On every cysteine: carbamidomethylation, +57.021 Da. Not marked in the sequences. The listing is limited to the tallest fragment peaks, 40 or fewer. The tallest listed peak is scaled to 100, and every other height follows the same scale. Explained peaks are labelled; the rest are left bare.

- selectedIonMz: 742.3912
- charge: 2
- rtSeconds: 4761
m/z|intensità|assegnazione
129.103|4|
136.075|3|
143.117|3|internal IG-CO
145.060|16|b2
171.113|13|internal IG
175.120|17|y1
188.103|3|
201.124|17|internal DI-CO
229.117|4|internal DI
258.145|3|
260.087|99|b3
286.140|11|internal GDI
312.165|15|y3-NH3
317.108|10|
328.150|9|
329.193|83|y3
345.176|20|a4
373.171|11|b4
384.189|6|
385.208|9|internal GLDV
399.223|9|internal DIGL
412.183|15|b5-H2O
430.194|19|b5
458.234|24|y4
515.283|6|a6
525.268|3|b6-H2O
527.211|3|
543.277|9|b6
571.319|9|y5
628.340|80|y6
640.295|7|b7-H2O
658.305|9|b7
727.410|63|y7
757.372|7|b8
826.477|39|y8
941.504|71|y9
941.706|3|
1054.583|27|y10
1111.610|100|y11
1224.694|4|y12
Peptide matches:
- SGDIGLDVVGLEPGR [99%]
Modifications: none | Chemical formula: C63H106N18O23 | Theoretical neutral mass: 1482.7678 Da | Matched intensity: 95% | Bonds covered: 12 of 14 | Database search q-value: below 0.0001 | Measured neutral mass: 1482.768 Da | Residues whose order the peaks leave open: S1-G2, P13-G14

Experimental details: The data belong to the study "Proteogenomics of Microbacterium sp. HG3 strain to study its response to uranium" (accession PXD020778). Sampled organism(s): Microbacterium sp. Recorded for this sample: strain: HG3. Proteolysis was carried out with trypsin. Data were collected on Q Exactive HF.